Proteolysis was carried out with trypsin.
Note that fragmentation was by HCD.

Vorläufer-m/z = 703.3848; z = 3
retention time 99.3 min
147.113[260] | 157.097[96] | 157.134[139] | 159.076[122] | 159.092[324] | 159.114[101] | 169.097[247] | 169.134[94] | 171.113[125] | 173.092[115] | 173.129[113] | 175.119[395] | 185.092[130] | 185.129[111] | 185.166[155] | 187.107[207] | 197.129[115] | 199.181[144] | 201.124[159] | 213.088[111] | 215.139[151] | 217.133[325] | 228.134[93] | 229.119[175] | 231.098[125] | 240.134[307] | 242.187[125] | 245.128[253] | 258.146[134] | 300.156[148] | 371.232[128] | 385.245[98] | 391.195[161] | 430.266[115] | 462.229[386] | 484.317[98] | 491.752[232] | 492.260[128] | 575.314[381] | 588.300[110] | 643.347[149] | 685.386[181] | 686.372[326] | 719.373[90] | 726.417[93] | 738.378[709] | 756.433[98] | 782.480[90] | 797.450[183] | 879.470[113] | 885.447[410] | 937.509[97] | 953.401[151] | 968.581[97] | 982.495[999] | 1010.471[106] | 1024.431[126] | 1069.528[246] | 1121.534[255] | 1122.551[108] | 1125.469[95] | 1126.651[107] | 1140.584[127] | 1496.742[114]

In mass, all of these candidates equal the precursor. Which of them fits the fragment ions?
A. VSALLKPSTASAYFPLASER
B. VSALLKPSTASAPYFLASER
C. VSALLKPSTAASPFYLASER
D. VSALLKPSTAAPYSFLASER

Answer: C
b and y ions matched in the spectrum: 14 for A, 15 for B, 17 for C and 12 for D.

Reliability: 99%
Assignments:
982.495	y8
738.378	y6
885.447	y7
175.119	y1
462.229	y4
575.314	y5
217.133	internal-PF-CO
240.134	b3-H2O
245.128	internal-PF
169.097	b2-H2O
1069.528	y9
491.752	y8^2
187.107	b2
391.195	y3
157.134	internal-AL-CO
258.146	b3
185.092	internal-PS
371.232	b4
1140.584	y10
242.187	internal-LK
159.076	internal-SA
173.092	internal-TA
1496.742	y14
185.129	internal-AL
1122.551	y10-H2O
1126.651	b12
159.114	a2
385.245	internal-SALL
484.317	b5
968.581	b10
157.097	internal-PS-CO